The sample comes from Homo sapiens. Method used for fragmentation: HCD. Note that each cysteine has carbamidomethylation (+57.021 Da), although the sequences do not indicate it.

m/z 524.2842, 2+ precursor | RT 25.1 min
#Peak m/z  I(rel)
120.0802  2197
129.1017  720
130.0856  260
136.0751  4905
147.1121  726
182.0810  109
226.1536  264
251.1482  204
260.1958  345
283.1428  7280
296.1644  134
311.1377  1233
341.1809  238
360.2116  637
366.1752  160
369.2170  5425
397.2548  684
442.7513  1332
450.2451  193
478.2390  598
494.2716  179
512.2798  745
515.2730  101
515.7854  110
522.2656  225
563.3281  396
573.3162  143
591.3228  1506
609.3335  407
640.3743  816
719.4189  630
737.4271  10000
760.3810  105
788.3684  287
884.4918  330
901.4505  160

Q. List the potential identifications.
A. YFPKDHLK
Reliability: secure

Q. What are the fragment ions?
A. 147.1121 y(1), 260.1958 y(2), 397.2548 y(3), 512.2798 y(4), 640.3743 y(5), 737.4271 y(6), 369.2170 y(6)^2, 884.4918 y(7), 442.7513 y(7)^2, 311.1377 b(2), 788.3684 b(6), 901.4505 b(7), 129.1017 y(1)-H2O, 130.0856 y(1)-NH3, 494.2716 y(4)-H2O, 719.4189 y(6)-H2O, 360.2116 y(6)-H2O^2, 283.1428 a(2), 515.2730 prec-H2O^2, 226.1536 PK internal, 251.1482 HL internal, 341.1809 PKD internal, 366.1752 DHL internal, 478.2390 PKDH internal, 591.3228 PKDHL internal, 120.0802 immonium F, 136.0751 immonium Y

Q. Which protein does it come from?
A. Glycine amidinotransferase, mitochondrial (GATM, P50440), residues 114 to 121.

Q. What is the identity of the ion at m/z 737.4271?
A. Ion y(6) is the peak at m/z 737.4271: the last 6 residues (PKDHLK), charge 1+.

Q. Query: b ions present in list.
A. b2, b6 and b7.

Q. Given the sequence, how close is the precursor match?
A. The calculated value is m/z 524.2847, and the resulting error is -1.0 ppm.